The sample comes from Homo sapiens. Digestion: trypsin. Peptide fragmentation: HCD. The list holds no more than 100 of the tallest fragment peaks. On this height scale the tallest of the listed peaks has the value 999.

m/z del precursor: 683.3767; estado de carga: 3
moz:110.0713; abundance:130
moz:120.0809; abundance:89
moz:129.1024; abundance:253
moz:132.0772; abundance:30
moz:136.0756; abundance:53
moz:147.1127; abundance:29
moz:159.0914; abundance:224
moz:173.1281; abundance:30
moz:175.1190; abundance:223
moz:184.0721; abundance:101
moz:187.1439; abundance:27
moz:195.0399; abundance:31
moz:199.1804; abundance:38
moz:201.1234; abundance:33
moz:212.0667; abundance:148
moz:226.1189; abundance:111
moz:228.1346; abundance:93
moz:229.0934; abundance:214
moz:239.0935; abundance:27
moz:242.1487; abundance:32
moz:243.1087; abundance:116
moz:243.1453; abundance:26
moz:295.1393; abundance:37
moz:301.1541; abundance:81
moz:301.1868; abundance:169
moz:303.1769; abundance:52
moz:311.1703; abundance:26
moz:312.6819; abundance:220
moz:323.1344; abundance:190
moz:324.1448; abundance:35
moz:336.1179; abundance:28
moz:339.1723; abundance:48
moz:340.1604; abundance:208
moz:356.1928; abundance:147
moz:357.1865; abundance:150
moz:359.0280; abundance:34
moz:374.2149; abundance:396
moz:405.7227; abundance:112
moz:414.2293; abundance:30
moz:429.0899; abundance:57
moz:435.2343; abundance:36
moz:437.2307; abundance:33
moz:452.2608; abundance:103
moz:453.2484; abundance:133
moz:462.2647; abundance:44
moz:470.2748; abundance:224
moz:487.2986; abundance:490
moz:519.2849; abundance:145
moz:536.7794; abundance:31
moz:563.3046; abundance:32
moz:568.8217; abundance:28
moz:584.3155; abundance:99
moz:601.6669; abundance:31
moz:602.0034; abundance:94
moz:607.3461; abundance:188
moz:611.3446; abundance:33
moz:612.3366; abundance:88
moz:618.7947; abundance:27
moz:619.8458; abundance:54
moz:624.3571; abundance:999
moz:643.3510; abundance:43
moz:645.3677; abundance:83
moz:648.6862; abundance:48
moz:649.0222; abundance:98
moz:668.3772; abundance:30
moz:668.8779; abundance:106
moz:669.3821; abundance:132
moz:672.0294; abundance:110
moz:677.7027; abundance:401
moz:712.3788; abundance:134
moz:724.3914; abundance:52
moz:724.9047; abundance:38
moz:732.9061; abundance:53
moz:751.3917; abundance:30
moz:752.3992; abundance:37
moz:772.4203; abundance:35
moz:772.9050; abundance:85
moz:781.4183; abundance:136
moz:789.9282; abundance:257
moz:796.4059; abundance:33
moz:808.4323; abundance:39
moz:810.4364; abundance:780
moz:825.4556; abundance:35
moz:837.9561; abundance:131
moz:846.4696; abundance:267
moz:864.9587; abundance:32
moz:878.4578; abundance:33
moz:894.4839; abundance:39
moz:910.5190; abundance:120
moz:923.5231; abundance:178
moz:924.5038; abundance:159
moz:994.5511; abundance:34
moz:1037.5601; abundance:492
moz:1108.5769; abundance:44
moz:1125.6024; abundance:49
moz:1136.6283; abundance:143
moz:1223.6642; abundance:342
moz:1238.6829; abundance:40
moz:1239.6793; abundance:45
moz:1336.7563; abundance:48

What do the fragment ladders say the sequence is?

Precursor m/z = 683.3767, charge = 3+, neutral mass = 2047.108 Da.

The y ladder begins at 19.018 (water plus a proton) and is read from the C-terminus:
y1 175.1190: +156.1012 = R
y2 303.1769: +128.0579 = Q
y3 374.2149: +71.0380 = A
y4 487.2986: +113.0837 = L/I
y5 624.3571: +137.0585 = H
y6 810.4364: +186.0793 = W
y7 923.5231: +113.0867 = L/I
y8 1037.5601: +114.0370 = N
y9 1136.6283: +99.0682 = V
y10 1223.6642: +87.0359 = S
y11 1336.7563: +113.0921 = L/I
Subtracting the last y ion from MH+: 711.36 = a gap (residues unknown)

Reading the b ions from the N-terminus, with a proton (1.007) as the start:
b2 229.0934: +228.0861 = perhaps M + P, or N + N (order unknown)
b3 357.1865: +128.0931 = K
b4 470.2748: +113.0883 = L/I
b5 584.3155: +114.0407 = N
b6 712.3788: +128.0633 = Q
b7 825.4556: +113.0768 = L/I
b? 1125.6024: +300.1468 = a gap (residues unknown)
b? 1238.6829: +113.0805 = L/I

From these steps alone: {228.0861}KLNQLSVNLWHLAQR. L stands for leucine or isoleucine, which have the same mass.

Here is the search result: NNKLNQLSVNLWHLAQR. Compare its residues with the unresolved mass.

228.0861 = NN (calculated 228.086)
Total: 2047.108 Da calculated, 2047.108 Da from the precursor.

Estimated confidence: 0.99
Fragment annotation:
* 110.0713 = H immonium
* 159.0914 = W immonium
* 173.1281 = internal LS-CO
* 175.1190 = y1
* 201.1234 = internal LS
* 212.0667 = b2-NH3
* 228.1346 = internal LN
* 229.0934 = b2
* 242.1487 = internal QL
* 243.1087 = internal NQ
* 243.1453 = internal NK
* 303.1769 = y2
* 312.6819 = y5^2
* 324.1448 = internal WH
* 340.1604 = b3-NH3
* 356.1928 = internal LNQ
* 357.1865 = b3
* 374.2149 = y3
* 405.7227 = y6^2
* 437.2307 = internal LWH
* 452.2608 = b4-H2O
* 453.2484 = b4-NH3
* 462.2647 = y7^2
* 470.2748 = b4
* 487.2986 = y4
* 519.2849 = y8^2
* 563.3046 = b10^2
* 568.8217 = y9^2
* 584.3155 = b5
* 607.3461 = y15^3
* 612.3366 = y10^2
* 619.8458 = b11^2
* 624.3571 = y5
* 668.8779 = y11^2
* 669.3821 = y11^2 iso1
* 677.7027 = parent-NH3^3
* 712.3788 = b6
* 724.3914 = y12-NH3^2
* 732.9061 = y12^2
* 772.9050 = b13-NH3^2
* 781.4183 = b13^2
* 789.9282 = y13^2
* 808.4323 = b7-NH3
* 810.4364 = y6
* 825.4556 = b7
* 837.9561 = b14^2
* 846.4696 = y14^2
* 864.9587 = b15-NH3^2
* 894.4839 = b8-H2O
* 910.5190 = y15^2
* 923.5231 = y7
* 1037.5601 = y8
* 1108.5769 = b10-NH3
* 1125.6024 = b10
* 1136.6283 = y9
* 1223.6642 = y10
* 1238.6829 = b11
* 1239.6793 = b11 iso1
* 1336.7563 = y11